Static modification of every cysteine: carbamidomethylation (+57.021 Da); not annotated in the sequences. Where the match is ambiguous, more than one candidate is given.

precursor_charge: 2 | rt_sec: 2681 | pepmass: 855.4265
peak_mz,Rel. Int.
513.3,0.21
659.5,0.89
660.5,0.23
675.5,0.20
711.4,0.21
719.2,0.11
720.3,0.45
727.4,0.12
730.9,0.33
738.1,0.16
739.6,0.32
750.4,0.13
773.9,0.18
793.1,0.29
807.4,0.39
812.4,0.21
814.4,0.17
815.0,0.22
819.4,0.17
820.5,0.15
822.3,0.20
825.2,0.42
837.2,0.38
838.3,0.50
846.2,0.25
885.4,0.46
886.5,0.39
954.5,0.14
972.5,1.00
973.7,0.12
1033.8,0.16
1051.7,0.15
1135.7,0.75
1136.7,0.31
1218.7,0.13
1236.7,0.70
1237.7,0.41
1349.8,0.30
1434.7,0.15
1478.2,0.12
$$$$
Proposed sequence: TMQLTYSPEPGETKK [about even, 50%]; else TMQITYSPEPGETKK [about even, 50%]
Observed mass: 1708.838 Da
Marked peaks under the best match: 972.5 is y9; 659.5 is y6; 1135.7 is y10; 1236.7 is y11; 885.4 is y8; 1237.7 is y11 iso1; 807.4 is b7-H2O; 739.6 is y13++; 1136.7 is y10 iso1; 1349.8 is y12; 660.5 is y6 iso1; 675.5 is y12++; 1051.7 is b9; 954.5 is y9-H2O; 1218.7 is y11-H2O

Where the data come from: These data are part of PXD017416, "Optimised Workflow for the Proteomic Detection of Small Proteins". The sample comes from Bacillus subtilis subsp. subtilis str. 168. Conditions of this sample: strain: 168 trp+; material: cells; extract: Lys-C digest; method: LTQ Orbitrap Elite, CID. Fragmentation technique: CID. Fragment tolerance: 0.5 m/z.